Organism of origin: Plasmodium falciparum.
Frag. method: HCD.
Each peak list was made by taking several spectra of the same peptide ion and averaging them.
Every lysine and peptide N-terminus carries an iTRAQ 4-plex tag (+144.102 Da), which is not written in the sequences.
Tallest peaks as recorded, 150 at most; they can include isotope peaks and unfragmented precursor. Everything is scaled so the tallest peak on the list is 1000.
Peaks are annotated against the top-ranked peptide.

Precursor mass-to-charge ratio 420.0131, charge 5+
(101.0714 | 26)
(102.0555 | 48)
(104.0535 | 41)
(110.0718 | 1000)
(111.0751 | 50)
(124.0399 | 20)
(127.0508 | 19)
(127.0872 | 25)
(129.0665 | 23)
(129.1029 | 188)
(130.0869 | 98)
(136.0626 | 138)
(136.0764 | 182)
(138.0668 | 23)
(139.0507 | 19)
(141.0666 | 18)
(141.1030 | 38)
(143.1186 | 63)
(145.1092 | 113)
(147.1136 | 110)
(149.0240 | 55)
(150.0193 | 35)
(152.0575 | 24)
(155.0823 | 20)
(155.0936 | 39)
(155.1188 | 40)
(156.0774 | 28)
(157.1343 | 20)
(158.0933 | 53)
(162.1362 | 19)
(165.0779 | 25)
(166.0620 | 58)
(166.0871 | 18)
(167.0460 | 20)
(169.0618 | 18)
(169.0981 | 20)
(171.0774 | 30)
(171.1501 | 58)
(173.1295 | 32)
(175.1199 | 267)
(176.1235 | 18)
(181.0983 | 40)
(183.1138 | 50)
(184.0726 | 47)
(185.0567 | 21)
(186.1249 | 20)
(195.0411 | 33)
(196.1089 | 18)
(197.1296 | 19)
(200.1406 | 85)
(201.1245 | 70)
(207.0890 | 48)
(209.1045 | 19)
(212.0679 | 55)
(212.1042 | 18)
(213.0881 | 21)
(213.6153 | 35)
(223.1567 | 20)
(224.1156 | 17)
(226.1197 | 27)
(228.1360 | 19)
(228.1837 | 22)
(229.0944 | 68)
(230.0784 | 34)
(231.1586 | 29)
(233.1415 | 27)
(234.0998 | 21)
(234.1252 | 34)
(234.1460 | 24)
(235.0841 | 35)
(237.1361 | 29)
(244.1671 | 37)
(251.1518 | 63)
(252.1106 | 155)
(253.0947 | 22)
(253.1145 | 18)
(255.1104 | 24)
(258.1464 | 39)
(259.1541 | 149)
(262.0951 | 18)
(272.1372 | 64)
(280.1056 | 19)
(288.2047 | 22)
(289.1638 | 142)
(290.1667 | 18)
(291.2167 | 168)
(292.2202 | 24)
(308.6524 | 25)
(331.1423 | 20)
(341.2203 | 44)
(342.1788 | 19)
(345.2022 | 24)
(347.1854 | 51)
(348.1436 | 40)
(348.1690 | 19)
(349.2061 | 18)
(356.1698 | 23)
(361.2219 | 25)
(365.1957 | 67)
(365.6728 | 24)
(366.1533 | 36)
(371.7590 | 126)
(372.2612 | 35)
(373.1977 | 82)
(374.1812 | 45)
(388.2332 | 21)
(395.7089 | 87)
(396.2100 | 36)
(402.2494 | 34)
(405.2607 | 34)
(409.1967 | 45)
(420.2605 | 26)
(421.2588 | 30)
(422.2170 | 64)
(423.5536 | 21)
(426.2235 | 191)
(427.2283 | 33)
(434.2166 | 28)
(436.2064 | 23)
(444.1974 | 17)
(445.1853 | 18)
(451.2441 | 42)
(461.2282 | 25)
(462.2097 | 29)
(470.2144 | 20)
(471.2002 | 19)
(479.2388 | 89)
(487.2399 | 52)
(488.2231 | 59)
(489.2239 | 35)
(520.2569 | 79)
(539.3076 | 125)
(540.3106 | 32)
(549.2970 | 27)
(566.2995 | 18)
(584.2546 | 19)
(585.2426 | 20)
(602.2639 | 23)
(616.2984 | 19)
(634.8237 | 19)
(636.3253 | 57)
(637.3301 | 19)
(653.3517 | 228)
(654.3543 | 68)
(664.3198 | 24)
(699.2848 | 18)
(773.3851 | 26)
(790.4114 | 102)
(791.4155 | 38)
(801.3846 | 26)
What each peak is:
m/z 110.07: Imm-H
m/z 175.12: y1
m/z 653.35: y5
m/z 426.22: y3
m/z 252.11: HN internal
m/z 259.15: b1
m/z 289.16: y2
m/z 539.31: y4
m/z 145.11: tag ion
m/z 790.41: y6
m/z 479.24: NNIH internal
m/z 395.71: y6^2+
m/z 200.14: NI-CO internal
m/z 373.20: b2
m/z 654.35: y5 isotope
m/z 229.09: NN internal
m/z 365.20: NIH internal
m/z 272.14: y2-NH3
m/z 251.15: IH internal
m/z 636.33: y5-NH3
m/z 158.09: y1-NH3
m/z 487.24: b3
m/z 111.08: Imm-H isotope
m/z 409.20: y3-NH3
m/z 791.42: y6 isotope
m/z 366.15: HNN internal
m/z 396.21: y6^2+ isotope
m/z 213.62: y3^2+
m/z 427.23: y3 isotope
m/z 540.31: y4 isotope
m/z 231.16: a1
m/z 773.39: y6-NH3
m/z 345.20: a2
m/z 356.17: b2-NH3
m/z 423.55: y10^3+
m/z 223.16: IH-CO internal
m/z 470.21: b3-NH3
m/z 637.33: y5-NH3 isotope
m/z 584.25: b4-NH3
m/z 634.82: y10^2+
m/z 228.14: NI internal
m/z 342.18: NNI internal
m/z 176.12: y1 isotope
m/z 253.11: HN internal isotope
m/z 566.30: y9^2+
m/z 290.17: y2 isotope
m/z 224.12: HN-CO internal
Assignment: NNNNNIHNNIHNIHNR [99%]
Mods: only the fixed ones | Elemental formula: C82[13C]3H134N35[15N]O27 | Monoisotopic mass: 2095.0290 Da | Explained intensity: 50%